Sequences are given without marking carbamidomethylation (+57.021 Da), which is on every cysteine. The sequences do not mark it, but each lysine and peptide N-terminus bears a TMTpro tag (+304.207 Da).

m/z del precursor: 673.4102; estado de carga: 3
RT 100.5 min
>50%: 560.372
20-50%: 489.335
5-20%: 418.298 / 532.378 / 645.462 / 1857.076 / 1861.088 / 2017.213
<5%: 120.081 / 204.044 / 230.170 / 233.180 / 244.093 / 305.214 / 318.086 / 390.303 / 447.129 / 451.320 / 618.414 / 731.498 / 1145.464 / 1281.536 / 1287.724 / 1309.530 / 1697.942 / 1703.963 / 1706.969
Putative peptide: SLLIPYLDNLVK with a sodium ion in place of a proton (+21.982 Da) (unlocalised)
Reliability: 40%
Observed mass: 2017.209 Da
Annotated peaks:
cleaved tag: 305.214
y1: 451.320
y2-H2O: 532.378
b3: 618.414
y3-H2O: 645.462
b4: 731.498
y8: 1287.724

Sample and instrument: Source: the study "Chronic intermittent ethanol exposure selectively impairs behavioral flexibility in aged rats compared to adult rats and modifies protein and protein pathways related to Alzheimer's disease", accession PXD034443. The sample is from Rattus norvegicus. The sample: material: hippocampus; time: aged (70 weeks old at start); tmt mix: ethanol gavage and water gavage rats; fraction: 22. The sample was digested using trypsin. Measured on Q Exactive HF.